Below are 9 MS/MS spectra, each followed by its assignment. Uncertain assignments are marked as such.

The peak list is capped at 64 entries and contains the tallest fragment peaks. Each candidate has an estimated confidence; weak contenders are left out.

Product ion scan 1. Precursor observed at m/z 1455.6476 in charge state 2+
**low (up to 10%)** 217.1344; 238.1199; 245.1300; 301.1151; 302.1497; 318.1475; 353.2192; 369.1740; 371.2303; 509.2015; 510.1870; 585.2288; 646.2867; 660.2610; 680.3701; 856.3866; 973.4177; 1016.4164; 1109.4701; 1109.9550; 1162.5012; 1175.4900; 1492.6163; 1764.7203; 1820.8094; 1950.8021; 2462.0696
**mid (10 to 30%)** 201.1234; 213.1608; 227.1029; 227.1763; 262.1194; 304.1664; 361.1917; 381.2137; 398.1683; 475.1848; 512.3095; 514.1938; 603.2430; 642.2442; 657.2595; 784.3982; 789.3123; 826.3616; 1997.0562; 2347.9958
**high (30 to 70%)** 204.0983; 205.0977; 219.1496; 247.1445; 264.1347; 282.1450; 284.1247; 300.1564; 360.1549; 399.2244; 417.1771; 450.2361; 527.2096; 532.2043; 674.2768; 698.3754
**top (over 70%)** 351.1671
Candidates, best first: not identified

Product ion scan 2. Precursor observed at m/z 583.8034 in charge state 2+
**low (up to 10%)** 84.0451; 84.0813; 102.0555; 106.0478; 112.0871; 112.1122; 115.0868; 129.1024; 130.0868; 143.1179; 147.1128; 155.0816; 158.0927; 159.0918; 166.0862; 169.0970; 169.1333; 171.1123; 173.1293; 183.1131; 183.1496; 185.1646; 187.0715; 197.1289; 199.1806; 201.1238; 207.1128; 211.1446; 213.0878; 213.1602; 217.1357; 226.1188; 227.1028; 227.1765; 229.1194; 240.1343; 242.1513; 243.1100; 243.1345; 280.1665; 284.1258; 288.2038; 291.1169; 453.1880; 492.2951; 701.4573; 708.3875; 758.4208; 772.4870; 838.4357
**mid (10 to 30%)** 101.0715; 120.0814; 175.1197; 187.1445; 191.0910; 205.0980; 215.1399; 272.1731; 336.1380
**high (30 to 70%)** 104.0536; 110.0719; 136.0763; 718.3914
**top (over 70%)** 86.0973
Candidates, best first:
  FGMIPEFIGR: low, 55%
Interpreted peaks:
84.0451	imm. E-18
86.0973	imm. L/I
102.0555	imm. E
104.0536	imm. M
112.0871	imm. R-17
120.0814	imm. F
143.1179	internal IG-28
158.0927	y1-17
171.1123	internal IG
175.1197	y1
183.1496	internal IP-28
205.0980	b2
211.1446	internal IP
227.1028	internal PE
336.1380	b3
492.2951	y4
718.3914	y6

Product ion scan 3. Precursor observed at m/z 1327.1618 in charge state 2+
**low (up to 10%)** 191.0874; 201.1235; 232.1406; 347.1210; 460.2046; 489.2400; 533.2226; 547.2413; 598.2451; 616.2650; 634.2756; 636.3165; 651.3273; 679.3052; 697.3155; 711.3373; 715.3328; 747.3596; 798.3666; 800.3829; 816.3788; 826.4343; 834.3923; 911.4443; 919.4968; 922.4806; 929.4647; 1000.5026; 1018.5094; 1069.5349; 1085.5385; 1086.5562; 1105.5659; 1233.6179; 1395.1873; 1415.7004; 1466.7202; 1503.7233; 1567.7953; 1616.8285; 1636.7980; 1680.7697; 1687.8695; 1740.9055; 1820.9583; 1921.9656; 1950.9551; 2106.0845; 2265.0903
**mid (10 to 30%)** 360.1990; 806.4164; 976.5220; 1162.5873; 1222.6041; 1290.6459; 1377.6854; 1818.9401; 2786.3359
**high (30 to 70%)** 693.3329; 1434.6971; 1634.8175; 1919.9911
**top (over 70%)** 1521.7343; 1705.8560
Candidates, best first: unidentified

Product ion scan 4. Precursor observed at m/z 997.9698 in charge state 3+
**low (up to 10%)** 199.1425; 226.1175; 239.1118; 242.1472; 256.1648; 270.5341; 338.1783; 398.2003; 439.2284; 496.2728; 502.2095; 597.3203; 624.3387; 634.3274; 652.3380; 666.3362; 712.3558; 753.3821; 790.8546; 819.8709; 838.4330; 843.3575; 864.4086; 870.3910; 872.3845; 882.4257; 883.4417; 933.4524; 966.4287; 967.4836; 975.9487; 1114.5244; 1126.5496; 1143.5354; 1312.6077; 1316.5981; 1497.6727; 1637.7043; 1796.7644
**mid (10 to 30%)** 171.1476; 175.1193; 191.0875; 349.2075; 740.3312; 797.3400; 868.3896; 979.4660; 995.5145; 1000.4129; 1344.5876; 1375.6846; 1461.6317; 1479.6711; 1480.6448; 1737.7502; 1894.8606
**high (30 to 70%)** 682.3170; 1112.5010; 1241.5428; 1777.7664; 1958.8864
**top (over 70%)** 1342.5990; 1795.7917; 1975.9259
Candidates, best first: unidentified

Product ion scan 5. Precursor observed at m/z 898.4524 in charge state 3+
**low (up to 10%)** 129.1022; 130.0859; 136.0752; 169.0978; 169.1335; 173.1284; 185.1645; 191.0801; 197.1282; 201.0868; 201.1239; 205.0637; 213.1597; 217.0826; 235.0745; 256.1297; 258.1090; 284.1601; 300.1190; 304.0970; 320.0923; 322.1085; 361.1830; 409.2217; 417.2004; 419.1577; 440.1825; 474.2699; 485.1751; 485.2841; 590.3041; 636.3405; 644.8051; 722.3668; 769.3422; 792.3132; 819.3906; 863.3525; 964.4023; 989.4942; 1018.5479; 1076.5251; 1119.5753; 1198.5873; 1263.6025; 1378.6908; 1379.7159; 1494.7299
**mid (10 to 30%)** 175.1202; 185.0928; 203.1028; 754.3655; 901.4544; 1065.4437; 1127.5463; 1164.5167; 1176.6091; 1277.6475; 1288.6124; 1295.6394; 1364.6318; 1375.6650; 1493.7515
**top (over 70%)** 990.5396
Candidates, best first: none found

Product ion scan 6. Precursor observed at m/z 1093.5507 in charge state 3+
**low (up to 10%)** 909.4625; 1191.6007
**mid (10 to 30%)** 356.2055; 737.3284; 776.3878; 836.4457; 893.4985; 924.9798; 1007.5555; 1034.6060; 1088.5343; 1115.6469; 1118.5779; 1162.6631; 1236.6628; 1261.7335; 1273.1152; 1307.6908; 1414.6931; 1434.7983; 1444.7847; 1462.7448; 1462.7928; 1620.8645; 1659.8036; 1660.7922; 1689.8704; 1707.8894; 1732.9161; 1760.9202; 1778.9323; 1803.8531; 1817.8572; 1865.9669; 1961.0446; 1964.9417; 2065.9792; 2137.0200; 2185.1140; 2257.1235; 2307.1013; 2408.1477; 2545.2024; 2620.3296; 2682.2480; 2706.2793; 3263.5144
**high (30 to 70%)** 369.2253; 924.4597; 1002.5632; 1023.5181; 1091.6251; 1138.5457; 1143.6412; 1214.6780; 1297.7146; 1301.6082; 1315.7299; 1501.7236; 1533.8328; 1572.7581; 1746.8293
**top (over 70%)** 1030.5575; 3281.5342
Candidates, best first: none found

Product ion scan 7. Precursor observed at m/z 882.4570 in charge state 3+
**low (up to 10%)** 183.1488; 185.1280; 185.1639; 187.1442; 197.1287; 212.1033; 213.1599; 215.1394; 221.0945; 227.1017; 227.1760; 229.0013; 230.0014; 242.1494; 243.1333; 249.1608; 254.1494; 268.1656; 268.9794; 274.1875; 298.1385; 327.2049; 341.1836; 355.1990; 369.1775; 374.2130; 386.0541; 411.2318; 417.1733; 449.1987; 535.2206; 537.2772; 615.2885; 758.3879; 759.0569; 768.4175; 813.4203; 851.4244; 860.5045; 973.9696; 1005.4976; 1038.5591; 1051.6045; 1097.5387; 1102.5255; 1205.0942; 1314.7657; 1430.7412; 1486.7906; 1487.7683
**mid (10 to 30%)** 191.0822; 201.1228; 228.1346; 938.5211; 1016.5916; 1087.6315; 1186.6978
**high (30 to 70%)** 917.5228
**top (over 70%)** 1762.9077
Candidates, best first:
  TVLEAVGDLMEEAEAARAPFTGVLR: low, 60%
Interpreted peaks:
201.1228	b2
860.5045	y8
1016.5916	y9
1087.6315	y10
1487.7683	y14

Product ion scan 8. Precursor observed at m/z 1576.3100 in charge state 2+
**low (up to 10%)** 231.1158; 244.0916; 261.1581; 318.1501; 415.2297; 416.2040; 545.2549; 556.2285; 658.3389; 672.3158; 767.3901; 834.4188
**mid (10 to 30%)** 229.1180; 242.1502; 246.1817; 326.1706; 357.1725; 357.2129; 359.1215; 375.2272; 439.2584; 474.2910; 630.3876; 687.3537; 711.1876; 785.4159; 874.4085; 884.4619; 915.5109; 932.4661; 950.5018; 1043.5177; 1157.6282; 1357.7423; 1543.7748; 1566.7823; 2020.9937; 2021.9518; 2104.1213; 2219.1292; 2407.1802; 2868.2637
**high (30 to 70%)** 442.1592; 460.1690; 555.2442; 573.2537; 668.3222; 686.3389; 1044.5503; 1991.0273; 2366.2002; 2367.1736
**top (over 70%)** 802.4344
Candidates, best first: no confident match

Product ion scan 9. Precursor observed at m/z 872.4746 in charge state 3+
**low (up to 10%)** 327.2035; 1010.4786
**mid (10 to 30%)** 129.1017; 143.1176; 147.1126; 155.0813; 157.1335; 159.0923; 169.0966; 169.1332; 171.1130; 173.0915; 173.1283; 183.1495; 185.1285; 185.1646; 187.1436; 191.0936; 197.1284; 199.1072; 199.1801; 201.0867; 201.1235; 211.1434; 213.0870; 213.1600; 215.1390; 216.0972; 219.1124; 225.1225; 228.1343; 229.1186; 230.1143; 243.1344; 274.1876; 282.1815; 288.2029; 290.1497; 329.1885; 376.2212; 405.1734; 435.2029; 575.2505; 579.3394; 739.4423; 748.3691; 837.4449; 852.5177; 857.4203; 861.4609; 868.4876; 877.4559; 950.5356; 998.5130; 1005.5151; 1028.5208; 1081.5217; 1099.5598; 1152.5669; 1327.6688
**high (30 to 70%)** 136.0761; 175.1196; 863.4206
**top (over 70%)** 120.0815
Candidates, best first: unknown

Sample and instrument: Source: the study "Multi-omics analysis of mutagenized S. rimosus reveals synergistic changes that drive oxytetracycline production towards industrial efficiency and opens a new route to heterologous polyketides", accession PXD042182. Sample source (organism): Streptomyces rimosus subsp. rimosus. Digest: trypsin. These spectra were measured on Q Exactive HF. The software merged each recognised isotope cluster into one peak at charge 1.